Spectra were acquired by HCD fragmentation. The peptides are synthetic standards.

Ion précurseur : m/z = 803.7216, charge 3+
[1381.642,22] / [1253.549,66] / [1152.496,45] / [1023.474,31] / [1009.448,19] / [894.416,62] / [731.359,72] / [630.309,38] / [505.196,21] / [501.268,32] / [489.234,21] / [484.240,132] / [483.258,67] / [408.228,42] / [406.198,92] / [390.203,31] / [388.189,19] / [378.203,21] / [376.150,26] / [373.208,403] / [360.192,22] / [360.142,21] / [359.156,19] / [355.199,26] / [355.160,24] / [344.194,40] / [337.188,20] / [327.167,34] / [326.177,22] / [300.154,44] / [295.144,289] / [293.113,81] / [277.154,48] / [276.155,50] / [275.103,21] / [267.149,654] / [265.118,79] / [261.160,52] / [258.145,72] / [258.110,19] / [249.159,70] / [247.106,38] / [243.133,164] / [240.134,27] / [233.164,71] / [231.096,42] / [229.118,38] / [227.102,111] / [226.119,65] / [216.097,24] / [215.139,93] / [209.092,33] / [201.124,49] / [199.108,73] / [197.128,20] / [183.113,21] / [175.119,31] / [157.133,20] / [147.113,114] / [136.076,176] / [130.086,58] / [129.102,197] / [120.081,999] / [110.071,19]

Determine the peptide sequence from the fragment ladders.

A neutral mass of 2408.143 Da follows from the precursor at m/z 803.7216 with charge 3+.

The y-ion series, read from the C-terminus, with a start of 19.018 (water plus a proton):
y1 147.113: +128.095 = K
y2 276.155: +129.042 = E
y3 373.208: +97.053 = P
y4 501.268: +128.060 = Q
y5 630.309: +129.041 = E
y6 731.359: +101.050 = T
y7 894.416: +163.057 = Y
y8 1023.474: +129.058 = E
y10 1253.549: +230.075 = a mass that would fit E + T
y11 1381.642: +128.093 = K
Spacing between the final y ion and MH+: 1027.51 = an unassigned stretch

b-ion ladder, read starting at the N-terminus, from a single proton (1.007):
b2 295.144: +294.137 = maybe F + F
b3 408.228: +113.084 = L/I

Given the precursor mass, the b ion at 408.228 and the y ion at 1381.642 break bonds that are 620.29 apart: an unassigned stretch

Partial sequence: {294.137}L{620.29}K{230.075}EYTEQPEK. Each L may be isoleucine.

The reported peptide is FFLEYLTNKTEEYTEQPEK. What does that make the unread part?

The gap of 294.137 is FF, calculated 294.137.
The gap of 620.29 is EYLTN, calculated 620.281.
The gap of 230.075 is TE, calculated 230.090.
Total: 2408.142 Da calculated, 2408.143 Da from the precursor.

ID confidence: 0.99
Ions assigned: [(120.08, "imm(F)"), (267.15, "a2"), (373.21, "y3"), (295.14, "b2"), (129.10, "y1-H2O"), (136.08, "imm(Y)"), (243.13, "LE internal"), (484.24, "y4-NH3"), (147.11, "y1"), (227.10, "PE internal"), (215.14, "LT internal"), (406.20, "LEY internal"), (293.11, "EY internal"), (265.12, "YT internal"), (199.11, "PE-CO internal"), (731.36, "y6"), (258.15, "y2-H2O"), (233.16, "FL-CO internal"), (249.16, "YL-CO internal"), (483.26, "y4-H2O"), (1253.55, "y10"), (226.12, "QP internal"), (894.42, "y7"), (130.09, "y1-NH3"), (261.16, "FL internal"), (276.16, "y2"), (277.15, "YL internal"), (1152.50, "y9"), (408.23, "b3"), (231.10, "TE internal"), (344.19, "TNK internal"), (630.31, "y5"), (247.11, "YT-H2O internal"), (209.09, "PE-H2O internal"), (501.27, "y4"), (390.20, "FLE internal"), (1023.47, "y8"), (355.20, "y3-H2O"), (355.16, "EQP internal"), (216.10, "TN internal"), (360.19, "YLT-H2O internal"), (1381.64, "y11"), (275.10, "EY-H2O internal"), (360.14, "TEE internal"), (378.20, "YLT internal"), (197.13, "LT-H2O internal"), (258.11, "EQ internal"), (388.19, "LEY-H2O internal"), (359.16, "TEQ internal")]